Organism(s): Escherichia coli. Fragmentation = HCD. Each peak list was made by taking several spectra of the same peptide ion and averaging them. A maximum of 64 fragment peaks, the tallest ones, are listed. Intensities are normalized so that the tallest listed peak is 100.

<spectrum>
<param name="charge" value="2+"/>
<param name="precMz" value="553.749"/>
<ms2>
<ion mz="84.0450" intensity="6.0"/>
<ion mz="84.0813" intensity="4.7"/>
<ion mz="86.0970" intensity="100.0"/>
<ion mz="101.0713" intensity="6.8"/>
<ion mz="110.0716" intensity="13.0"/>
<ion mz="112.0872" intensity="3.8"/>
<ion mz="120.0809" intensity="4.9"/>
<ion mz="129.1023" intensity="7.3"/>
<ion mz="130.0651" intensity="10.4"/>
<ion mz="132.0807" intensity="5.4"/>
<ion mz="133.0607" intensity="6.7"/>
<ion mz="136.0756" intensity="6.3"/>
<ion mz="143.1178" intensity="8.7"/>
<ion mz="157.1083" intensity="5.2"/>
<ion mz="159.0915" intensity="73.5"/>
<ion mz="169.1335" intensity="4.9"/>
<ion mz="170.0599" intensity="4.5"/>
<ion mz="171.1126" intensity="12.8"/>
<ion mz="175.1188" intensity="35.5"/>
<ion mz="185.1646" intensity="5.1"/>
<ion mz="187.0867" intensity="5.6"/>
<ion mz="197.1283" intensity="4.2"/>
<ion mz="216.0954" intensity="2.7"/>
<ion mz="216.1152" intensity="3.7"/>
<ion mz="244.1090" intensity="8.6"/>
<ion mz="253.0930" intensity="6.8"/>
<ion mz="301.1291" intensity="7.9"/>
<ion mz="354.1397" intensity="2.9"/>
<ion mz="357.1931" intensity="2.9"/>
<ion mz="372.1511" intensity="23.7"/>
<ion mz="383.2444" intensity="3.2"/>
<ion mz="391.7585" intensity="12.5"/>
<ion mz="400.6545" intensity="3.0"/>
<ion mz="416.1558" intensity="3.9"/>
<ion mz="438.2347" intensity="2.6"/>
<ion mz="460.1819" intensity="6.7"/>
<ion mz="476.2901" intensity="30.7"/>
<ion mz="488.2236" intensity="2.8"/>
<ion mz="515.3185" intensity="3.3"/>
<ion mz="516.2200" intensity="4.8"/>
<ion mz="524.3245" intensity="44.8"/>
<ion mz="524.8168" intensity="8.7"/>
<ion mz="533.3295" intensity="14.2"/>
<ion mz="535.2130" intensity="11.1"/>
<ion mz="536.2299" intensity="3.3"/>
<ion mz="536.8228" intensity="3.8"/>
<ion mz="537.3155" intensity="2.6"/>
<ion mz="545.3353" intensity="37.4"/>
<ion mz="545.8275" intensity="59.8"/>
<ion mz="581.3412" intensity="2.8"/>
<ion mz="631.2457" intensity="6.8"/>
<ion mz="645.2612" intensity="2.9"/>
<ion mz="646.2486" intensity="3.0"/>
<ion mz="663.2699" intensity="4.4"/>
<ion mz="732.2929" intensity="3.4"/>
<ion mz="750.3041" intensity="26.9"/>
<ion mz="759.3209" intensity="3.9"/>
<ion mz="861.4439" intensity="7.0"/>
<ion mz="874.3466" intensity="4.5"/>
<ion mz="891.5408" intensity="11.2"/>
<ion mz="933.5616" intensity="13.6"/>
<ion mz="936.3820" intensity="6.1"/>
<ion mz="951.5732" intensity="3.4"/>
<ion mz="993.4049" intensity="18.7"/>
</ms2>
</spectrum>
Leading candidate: LGWSQYHDT
Est. probability: 0.99
Share of listed intensity explained: 49%
Protein: Outer membrane protein A (ompA, P0A910)
Residues: 34-42
Annotation: imm. Q-NH3 = 84.0450, imm. L/I = 86.0970, imm. Q = 101.0713, imm. H = 110.0716, imm. Y = 136.0756, a2 = 143.1178, imm. W = 159.0915, b2 = 171.1126, internal-SQ = 216.0954, internal-GW-CO = 216.1152, internal-GW = 244.1090, internal-HD = 253.0930, internal-YH = 301.1291, y3-H2O = 354.1397, b3 = 357.1931, y3 = 372.1511, internal-YHD = 416.1558, y7-NH3^2 = 460.1819, internal-SQYH = 516.2200, y4 = 535.2130, y5-H2O = 645.2612, y5-NH3 = 646.2486, y5 = 663.2699, y6-H2O = 732.2929, y6 = 750.3041, y7 = 936.3820, y8 = 993.4049